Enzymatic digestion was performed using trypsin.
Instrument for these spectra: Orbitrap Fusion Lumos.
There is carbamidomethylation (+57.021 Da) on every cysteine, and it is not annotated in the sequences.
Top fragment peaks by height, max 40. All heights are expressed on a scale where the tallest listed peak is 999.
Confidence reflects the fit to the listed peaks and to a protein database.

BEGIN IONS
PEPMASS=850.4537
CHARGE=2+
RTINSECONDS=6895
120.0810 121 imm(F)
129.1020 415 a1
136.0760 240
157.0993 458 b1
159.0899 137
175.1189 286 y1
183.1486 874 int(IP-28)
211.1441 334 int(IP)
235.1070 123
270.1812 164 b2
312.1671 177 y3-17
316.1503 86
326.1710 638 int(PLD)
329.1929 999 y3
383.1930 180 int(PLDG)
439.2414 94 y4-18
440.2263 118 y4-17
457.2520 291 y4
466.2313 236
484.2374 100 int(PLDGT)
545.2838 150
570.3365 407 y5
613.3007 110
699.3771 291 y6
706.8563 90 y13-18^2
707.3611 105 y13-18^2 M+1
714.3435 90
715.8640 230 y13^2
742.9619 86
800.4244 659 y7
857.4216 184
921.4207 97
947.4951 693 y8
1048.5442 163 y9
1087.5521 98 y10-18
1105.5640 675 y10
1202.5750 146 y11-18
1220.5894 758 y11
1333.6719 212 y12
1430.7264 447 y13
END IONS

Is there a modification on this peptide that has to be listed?
Yes, this peptide has carbamylation on the N-terminus.

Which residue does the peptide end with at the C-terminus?
The residue is arginine (R).

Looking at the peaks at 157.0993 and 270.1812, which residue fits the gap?
The gap equals 113.0819 and corresponds to leucine or isoleucine (L/I), which has a residue mass of 113.0841.

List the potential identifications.
(carb)-LIPLDGTFTEIQPGR
Confidence: strong

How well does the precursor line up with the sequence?
Compared with the calculated m/z (850.4543), the error amounts to -0.7 ppm.

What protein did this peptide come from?
Glucose-methanol-choline oxidoreductase N-terminal domain-containing protein (CKM354_000002600, A0A9P3FBG3, Cercospora kikuchii), residues 569 to 583; number of other genes with the same peptide: 1.